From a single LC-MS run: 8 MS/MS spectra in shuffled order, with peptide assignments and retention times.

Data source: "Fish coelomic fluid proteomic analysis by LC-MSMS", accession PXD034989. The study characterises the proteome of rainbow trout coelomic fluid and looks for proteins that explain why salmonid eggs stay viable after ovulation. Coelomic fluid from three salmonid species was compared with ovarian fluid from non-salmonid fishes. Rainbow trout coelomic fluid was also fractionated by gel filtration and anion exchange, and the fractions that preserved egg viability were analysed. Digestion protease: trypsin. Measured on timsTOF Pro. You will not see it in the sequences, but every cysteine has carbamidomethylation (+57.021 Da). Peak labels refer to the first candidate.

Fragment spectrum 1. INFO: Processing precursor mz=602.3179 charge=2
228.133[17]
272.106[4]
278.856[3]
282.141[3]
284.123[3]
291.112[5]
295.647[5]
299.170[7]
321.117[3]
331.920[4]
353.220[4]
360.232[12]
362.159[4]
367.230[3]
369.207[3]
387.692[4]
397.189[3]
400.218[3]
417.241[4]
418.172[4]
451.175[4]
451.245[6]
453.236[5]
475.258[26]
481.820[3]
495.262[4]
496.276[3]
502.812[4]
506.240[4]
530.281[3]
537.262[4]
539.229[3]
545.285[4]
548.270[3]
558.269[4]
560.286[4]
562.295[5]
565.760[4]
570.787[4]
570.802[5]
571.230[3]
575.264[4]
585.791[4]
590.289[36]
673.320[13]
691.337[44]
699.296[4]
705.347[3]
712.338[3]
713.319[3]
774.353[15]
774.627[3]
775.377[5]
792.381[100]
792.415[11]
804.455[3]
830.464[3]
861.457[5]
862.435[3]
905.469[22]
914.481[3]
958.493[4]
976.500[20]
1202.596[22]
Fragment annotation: y3 360.232, y4 475.258, y5 590.289, y5^2+ 295.647, y6 691.337, y7 792.381, y8 905.469, y8^2+ 453.236, y9 976.500, b2 228.133, b3 299.170, y6-H2O 673.320, y7-H2O^2+ 387.692, y9-H2O 958.493, y10-NH3^2+ 537.262, b3-NH3 282.141, b5-NH3 496.276, internal NAIT 400.218
Candidates, best first: {"LNAITTDDKGR": "firm"}
Retention time: 9.5 min

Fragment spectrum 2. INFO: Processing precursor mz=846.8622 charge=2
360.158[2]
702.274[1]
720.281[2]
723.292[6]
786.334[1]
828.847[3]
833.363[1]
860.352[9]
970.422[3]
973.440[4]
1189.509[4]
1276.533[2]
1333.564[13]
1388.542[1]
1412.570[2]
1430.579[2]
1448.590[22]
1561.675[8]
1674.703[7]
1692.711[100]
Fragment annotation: y6 723.292, y7 860.352, y8 973.440, y10 1189.509, y11 1276.533, y12 1333.564, y13 1448.590, y14 1561.675, b3 360.158, b7 720.281, b8 833.363, b9 970.422, b12 1388.542, y13-H2O 1430.579, b7-H2O 702.274, p 1692.711
Candidates, best first: {"MIDGSSEIHCEETGK": "firm"}
Retention time: 23.0 min

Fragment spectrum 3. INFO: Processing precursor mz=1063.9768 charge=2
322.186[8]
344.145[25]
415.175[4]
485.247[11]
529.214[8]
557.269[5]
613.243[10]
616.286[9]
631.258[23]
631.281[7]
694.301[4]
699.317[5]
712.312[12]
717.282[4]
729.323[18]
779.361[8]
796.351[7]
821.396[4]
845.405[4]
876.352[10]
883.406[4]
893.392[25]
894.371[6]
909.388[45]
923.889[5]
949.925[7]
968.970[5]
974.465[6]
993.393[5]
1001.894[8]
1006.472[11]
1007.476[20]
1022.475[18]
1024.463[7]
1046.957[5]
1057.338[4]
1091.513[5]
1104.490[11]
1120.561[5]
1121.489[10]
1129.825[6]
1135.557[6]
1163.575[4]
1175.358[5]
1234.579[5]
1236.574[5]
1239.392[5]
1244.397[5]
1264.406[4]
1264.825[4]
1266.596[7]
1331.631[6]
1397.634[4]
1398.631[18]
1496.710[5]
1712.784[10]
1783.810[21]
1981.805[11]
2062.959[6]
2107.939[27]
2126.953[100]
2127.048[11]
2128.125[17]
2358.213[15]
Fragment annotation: y2 322.186, y3 485.247, y4 616.286, y5 779.361, y6 893.392, y7 1006.472, y9 1266.596, y10 1397.634, y10^2+ 699.317, y11 1496.710, y13 1712.784, y14 1783.810, y15^2+ 949.925, b3 344.145, b4 415.175, b6 631.258, b10 1121.489, b11 1234.579, y14-H2O^2+ 883.406, b6-H2O 613.243, b7-H2O 712.312, p 2126.953
Candidates, best first: {"DLDADTVMM(+15.99)LINYMYFR": "firm"}
Retention time: 98.5 min

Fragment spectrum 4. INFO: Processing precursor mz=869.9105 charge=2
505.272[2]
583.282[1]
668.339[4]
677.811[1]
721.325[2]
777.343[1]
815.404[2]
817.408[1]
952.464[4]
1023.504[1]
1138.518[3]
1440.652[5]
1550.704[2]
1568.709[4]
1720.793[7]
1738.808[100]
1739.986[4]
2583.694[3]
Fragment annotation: y5 505.272, y6 668.339, y7 815.404, y8 952.464, y9 1023.504, y10 1138.518, y13 1440.652, y14 1568.709, y14-H2O 1550.704, b6-H2O 583.282, p 1738.808
Candidates, best first: {"GLQSSQDAHFYATSAR": "firm"}
Retention time: 27.3 min

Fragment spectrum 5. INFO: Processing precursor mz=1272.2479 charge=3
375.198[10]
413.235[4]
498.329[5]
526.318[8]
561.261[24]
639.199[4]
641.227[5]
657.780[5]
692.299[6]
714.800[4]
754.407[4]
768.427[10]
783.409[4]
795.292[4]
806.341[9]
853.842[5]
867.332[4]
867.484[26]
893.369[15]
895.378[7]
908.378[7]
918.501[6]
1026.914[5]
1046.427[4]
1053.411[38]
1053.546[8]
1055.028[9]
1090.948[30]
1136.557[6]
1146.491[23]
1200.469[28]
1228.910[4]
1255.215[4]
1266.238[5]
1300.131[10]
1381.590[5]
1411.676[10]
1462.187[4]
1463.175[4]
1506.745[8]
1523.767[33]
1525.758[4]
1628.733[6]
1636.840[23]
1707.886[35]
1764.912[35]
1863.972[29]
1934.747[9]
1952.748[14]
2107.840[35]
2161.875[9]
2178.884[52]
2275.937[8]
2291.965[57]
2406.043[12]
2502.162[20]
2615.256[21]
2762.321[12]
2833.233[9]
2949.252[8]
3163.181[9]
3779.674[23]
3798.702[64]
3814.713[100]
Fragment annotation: y3 375.198, y5 561.261, y6 692.299, y7 806.341, y8 893.369, y9 1053.411, y10 1200.469, y12^2+ 714.800, y14^2+ 853.842, y18 2107.840, y19 2178.884, y20 2291.965, y20^2+ 1146.491, y25^2+ 1381.590, y26 2833.233, b4 413.235, b5 526.318, b7 768.427, b8 867.484, b10 1053.546, b15 1523.767, b16 1636.840, b17 1707.886, b18 1764.912, b19 1863.972, b24 2502.162, b25 2615.256, b26 2762.321, y16-NH3 1934.747, y19-NH3 2161.875, b15-NH3 1506.745, a5 498.329, p-H2O^3+ 1266.238, p 3814.713
Candidates, best first: {"LEGLLNQVDAGGDQIIAGVNMYDDIFCSNMDANNK": "firm"}
Retention time: 97.4 min

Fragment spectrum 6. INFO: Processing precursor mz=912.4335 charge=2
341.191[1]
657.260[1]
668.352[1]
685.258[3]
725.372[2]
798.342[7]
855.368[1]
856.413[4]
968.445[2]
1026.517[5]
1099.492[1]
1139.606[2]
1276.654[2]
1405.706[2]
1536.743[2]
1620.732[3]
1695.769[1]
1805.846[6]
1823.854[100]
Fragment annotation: y3 341.191, y6 668.352, y7 725.372, y8 856.413, y10 1026.517, y11 1139.606, y12 1276.654, y13 1405.706, y14 1536.743, b6 685.258, b7 798.342, b8 855.368, b9 968.445, b10 1099.492, b15 1620.732, a6 657.260, p 1823.854
Candidates, best first: {"SAEMEHLGIMGPMVHGK": "firm"}
Retention time: 46.3 min

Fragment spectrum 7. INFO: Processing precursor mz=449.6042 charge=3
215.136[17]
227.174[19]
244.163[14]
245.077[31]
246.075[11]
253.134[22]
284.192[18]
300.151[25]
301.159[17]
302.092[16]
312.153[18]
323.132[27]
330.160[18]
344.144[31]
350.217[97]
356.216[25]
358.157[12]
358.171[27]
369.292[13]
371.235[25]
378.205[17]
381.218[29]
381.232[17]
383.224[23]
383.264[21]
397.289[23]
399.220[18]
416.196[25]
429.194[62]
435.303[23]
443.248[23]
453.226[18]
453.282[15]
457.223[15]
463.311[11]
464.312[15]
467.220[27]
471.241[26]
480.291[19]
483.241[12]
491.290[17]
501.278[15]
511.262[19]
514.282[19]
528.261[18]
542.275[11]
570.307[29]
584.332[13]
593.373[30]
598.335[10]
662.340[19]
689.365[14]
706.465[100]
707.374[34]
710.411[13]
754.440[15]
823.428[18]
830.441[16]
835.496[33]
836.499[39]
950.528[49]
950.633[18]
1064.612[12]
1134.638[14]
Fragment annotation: y2 244.163, y3 381.218, y4 480.291, y5 593.373, y6 706.465, y7 835.496, y8 950.528, y10 1134.638, b3 284.192, b7 754.440, internal AID 300.151, internal IVH 350.217, internal EII 356.216, internal IDE 358.157, internal VAID 399.220, internal AIDE 429.194, internal IDEI 471.241
Candidates, best first: {"IVAIDEIIVHPK": "firm"}
Retention time: 60.8 min

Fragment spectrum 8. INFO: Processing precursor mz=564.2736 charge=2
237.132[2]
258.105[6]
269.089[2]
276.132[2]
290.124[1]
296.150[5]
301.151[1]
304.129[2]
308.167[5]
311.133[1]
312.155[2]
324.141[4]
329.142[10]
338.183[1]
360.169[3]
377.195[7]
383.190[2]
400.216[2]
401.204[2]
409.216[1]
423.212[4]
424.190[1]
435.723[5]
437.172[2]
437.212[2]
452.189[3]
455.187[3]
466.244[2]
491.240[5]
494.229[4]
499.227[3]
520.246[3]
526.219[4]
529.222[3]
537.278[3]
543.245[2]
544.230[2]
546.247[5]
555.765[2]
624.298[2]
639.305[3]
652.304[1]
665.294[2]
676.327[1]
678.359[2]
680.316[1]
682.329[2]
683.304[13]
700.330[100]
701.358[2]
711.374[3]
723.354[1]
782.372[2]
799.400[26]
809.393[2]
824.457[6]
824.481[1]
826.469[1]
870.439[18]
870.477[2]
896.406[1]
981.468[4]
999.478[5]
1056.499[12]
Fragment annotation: y3 377.195, y5 700.330, y6 799.400, y7 870.439, y7^2+ 435.723, y8 999.478, y9 1056.499, b3 258.105, b4 329.142, y3-NH3 360.169, y4-NH3 546.247, y5-NH3 683.304, y6-NH3 782.372, y8-H2O 981.468, y8-H2O^2+ 491.240, y9-NH3^2+ 520.246, b4-H2O 311.133, a4 301.151, p-NH3^2+ 555.765, internal VH 237.132, internal HW-CO 296.150, internal HW 324.141, internal VHW 423.212, internal EAVH 437.212, internal HWM 455.187, internal HWMA 526.219
Candidates, best first: {"AGEAVHWMAR": "firm"}
Retention time: 23.0 min